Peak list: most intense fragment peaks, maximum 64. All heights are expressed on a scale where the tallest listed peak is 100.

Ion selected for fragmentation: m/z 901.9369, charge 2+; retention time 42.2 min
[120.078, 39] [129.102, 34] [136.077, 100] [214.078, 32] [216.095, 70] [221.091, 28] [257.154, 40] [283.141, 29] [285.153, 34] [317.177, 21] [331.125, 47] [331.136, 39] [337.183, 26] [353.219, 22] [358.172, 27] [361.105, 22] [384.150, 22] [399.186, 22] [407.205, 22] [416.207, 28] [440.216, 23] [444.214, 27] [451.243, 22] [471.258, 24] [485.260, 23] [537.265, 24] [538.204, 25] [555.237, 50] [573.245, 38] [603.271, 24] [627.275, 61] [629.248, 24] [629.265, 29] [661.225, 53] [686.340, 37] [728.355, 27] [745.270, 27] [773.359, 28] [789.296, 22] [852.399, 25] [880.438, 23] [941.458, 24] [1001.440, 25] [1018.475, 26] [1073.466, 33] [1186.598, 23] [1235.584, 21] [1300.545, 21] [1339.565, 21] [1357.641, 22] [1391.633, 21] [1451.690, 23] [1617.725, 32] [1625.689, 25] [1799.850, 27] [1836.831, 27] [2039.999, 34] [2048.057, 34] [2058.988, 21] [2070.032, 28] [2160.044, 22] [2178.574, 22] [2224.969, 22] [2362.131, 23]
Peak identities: {"b2 +SQ": 216.095, "b3 +D": 331.125, "b4 +L": 444.214, "b5 +E": 573.245, "b6 +L": 686.340, "b7 +S": 773.359, "b9 +WN": 1073.466, "b10 +L": 1186.598, "b12 +NG": 1357.641, "b5-H2O": 555.237, "b8-H2O": 941.458, "LNG internal": 285.153}
Peptide call: SQDLELSWNLNGLQAD (prob. 99%)
Modified residues: none
Elemental formula: C77H119N21O29
Theoretical neutral mass: 1801.8483 Da
Share of listed intensity explained: 23%
Bond coverage: 9 of 15
Species: Homo sapiens
Measured neutral mass: 1801.859 Da
Order not shown by the fragments: S1-Q2, W8-N9, N11-G12, L13-D16

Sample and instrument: Biological source: Homo sapiens. Experimental condition: run type: fraction series; strain: IHW09004; material: HLA-homozygous B lymphoblastoid cells; medium: RPMI with 15% fetal bovine serum and sodium pyruvate; extract: HLA-DQ-bound peptides (SPVL3 antibody affinity eluate); fraction: RP-HPLC fraction 25. Enzyme field: none; sample not digested. Instrument of acquisition: TripleTOF 5600.